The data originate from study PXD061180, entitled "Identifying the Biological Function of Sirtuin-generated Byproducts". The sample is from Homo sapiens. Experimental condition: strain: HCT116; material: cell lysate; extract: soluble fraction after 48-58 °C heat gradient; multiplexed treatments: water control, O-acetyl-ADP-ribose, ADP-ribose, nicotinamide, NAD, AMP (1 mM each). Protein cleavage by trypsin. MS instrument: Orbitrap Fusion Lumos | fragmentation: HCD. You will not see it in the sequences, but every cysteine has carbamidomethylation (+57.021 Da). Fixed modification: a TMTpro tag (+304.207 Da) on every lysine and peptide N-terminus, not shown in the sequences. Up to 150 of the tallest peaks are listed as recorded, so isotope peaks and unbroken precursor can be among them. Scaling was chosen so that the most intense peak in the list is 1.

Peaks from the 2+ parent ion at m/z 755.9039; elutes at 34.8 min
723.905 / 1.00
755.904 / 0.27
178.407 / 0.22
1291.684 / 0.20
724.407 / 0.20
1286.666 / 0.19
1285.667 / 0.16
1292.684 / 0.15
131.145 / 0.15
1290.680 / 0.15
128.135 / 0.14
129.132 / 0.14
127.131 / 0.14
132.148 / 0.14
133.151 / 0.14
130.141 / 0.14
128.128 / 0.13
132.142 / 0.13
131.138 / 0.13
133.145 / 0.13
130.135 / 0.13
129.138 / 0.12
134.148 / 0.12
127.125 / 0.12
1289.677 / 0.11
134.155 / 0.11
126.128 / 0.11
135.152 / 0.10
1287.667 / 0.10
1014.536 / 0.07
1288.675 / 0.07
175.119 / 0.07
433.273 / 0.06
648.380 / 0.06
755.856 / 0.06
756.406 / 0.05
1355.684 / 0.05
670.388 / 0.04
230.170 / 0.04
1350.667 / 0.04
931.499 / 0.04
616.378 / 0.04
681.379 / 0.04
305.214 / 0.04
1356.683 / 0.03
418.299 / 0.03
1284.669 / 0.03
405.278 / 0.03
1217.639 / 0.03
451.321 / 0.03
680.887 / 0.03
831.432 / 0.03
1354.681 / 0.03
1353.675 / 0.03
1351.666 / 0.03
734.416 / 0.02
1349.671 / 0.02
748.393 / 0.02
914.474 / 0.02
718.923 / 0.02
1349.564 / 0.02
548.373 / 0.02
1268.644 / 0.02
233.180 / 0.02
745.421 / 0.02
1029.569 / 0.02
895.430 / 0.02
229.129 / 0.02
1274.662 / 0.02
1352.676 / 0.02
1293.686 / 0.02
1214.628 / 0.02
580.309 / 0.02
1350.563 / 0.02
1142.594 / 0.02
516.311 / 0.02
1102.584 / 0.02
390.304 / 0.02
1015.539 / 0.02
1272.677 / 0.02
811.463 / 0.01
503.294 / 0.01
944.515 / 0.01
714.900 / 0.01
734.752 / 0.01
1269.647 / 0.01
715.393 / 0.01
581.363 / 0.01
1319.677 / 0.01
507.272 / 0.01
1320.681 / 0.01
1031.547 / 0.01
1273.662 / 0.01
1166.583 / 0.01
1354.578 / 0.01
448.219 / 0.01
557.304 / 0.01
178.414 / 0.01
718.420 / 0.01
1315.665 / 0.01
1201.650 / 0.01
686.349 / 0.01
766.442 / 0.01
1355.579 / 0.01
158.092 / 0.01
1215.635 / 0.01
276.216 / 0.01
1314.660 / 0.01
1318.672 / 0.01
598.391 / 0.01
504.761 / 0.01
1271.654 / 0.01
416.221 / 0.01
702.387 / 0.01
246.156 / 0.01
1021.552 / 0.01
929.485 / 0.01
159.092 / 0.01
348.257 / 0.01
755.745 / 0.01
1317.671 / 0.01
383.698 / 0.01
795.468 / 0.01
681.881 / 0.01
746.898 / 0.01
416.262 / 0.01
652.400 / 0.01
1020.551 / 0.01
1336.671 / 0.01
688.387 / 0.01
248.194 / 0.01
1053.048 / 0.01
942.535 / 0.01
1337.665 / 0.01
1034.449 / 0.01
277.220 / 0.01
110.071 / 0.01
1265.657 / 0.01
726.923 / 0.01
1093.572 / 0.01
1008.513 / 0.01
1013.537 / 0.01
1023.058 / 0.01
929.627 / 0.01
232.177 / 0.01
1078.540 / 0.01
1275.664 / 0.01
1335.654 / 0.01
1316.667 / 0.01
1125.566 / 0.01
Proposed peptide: QM[+15.9949]WELSAVAR, probable
Mods: oxidation on M2
Formula: C60[13C]7H108N16[15N]2O19S
Calculated mass: 1509.7934 Da
Precursor error: -0.1 ppm
Backbone bonds with an ion: 9 of 9
From protein: Annexin A6 (ANXA6, P08133)
Protein positions: 341-350
Protein's organism: Homo sapiens
Observed mass: 1509.793 Da
Peptide ends: one end was not made by the enzyme
Residues whose order the peaks leave open: none
Interpreted peaks: 126.13 [tag reporter]; 127.13 [tag reporter]; 127.13 [tag reporter]; 128.13 [tag reporter]; 128.14 [tag reporter]; 129.13 [tag reporter]; 129.14 [tag reporter]; 130.14 [tag reporter]; 130.14 [tag reporter]; 131.14 [tag reporter]; 131.15 [tag reporter]; 132.14 [tag reporter]; 132.15 [tag reporter]; 133.15 [tag reporter]; 133.15 [tag reporter]; 134.15 [tag reporter]; 134.16 [tag reporter]; 135.15 [tag reporter]; 158.09 [y1-NH3]; 159.09 [imm W]; 175.12 [y1]; 229.13 [y2-NH3]; 246.16 [y2]; 305.21 [cleaved tag]; 405.28 [a1]; 416.26 [y4]; 433.27 [b1]; 503.29 [y5]; 516.31 [b2-CH4SO]; 580.31 [b2]; 616.38 [y6]; 702.39 [b3-CH4SO]; 723.91 [prec-CH4SO++]; 724.41 [prec-CH4SO++ isotope]; 745.42 [y7]; 746.90 [prec-H2O++]; 755.90 [prec++]; 756.41 [prec++ isotope]; 831.43 [b4-CH4SO]; 895.43 [b4]; 914.47 [y8-NH3]; 931.50 [y8]; 944.52 [b5-CH4SO]; 1008.51 [b5]; 1014.54 [y9-CH4SO]; 1015.54 [y9-CH4SO isotope]; 1031.55 [b6-CH4SO]; 1078.54 [y9]; 1102.58 [b7-CH4SO]; 1166.58 [b7]; 1201.65 [b8-CH4SO]; 1265.66 [b8]; 1318.67 [b9-H2O]; 1319.68 [b9-H2O isotope]; 1320.68 [b9-H2O 2nd isotope]